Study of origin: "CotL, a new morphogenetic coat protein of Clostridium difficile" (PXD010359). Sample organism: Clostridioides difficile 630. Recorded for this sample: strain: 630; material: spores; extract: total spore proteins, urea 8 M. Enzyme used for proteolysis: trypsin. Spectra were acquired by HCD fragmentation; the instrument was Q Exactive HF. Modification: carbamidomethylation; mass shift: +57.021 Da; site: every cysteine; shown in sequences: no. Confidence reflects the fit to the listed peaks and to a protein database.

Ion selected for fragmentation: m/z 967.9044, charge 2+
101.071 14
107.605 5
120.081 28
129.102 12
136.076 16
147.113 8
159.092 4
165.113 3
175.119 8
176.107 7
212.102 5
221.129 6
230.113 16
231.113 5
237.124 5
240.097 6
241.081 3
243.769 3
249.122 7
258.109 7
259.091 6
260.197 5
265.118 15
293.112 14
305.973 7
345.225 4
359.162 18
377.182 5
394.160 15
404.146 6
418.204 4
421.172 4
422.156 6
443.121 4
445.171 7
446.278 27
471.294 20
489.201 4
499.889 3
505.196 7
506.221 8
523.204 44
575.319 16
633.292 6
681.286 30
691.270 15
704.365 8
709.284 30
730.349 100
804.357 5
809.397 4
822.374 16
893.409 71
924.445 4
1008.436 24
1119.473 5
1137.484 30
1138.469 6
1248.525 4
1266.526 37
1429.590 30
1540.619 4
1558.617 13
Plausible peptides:
1) FTQEYEEDYPNTNER (99%)
Modified residues: none; Calculated monoisotopic mass: 1933.7966 Da; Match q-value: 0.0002; Source protein: Spore coat protein CotA (cotA, Q186G8); Protein's organism: Clostridioides difficile; Measured neutral mass: 1933.794 Da
Peak assignments: y1 = 175.119, y3 = 418.204, y5 = 633.292, y6 = 730.349, y7 = 893.409, y8 = 1008.436, y9 = 1137.484, y10 = 1266.526, y11 = 1429.590, y12 = 1558.617, b2 = 249.122, b3 = 377.182, b4 = 506.221, y9-H2O = 1119.473, y10-H2O = 1248.525, y12-H2O = 1540.619, b2-H2O = 231.113, b4-NH3 = 489.201, a2 = 221.129, int. PN = 212.102, int. TQ = 230.113, int. QE-H2O = 240.097, int. EE-H2O = 241.081, int. QE = 258.109, int. EE = 259.091, int. EY-CO = 265.118, int. EY = 293.112, int. EYE-H2O = 404.146, int. QEY = 421.172, int. EYE = 422.156, int. EDYP = 505.196, imm Q = 101.071, imm F = 120.081, imm Y = 136.076